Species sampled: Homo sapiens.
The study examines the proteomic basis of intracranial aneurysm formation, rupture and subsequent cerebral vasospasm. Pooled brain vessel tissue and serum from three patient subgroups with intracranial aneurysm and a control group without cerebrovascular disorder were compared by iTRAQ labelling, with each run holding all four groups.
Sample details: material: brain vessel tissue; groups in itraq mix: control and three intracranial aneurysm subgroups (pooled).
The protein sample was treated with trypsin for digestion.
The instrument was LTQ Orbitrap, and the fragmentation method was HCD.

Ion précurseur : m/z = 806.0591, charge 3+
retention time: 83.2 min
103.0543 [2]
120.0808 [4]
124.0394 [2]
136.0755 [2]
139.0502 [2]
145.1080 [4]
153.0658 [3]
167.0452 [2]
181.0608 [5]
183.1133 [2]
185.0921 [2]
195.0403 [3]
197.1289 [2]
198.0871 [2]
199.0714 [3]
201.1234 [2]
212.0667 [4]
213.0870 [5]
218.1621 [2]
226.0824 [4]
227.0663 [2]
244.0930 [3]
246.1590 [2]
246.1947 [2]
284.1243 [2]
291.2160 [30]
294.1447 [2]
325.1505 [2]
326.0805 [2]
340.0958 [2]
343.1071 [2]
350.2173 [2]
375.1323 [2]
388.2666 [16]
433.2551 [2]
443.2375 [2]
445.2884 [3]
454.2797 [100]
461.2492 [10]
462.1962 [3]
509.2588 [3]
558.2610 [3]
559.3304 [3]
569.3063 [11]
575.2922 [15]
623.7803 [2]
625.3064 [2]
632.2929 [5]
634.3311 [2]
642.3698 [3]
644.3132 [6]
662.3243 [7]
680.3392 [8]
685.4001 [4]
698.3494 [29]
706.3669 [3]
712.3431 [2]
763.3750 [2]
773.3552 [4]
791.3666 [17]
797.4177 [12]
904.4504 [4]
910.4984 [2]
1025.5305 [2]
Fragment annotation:
291.2160  y1
454.2797  y2
569.3063  y3
698.3494  y4
797.4177  y5
910.4984  y6
1025.5305  y7
246.1590  b1
461.2492  b3
575.2922  b4
662.3243  b5
791.3666  b6
904.4504  b7
680.3392  y4-18
443.2375  b3-18
558.2610  b4-17
644.3132  b5-18
773.3552  b6-18
218.1621  a1
433.2551  a3
634.3311  a5
763.3750  a6
244.0930  QD internal
375.1323  MQD internal
136.0755  imm. Y
145.1080  tag ion
Top candidate: [+144.1021]-TSQNSELNNMQDLVEDYK[+144.1021]
ID confidence: firm, 99%
Runners-up: none
Molecular formula: C95[13C]6H162N26[15N]2O38S | Precursor mass error: +3.6 ppm | Intensity explained: 71% | Bond coverage: 13 of 17 | Species: Homo sapiens | Order not fixed by the main ion series: S2-Q3, N8-Q11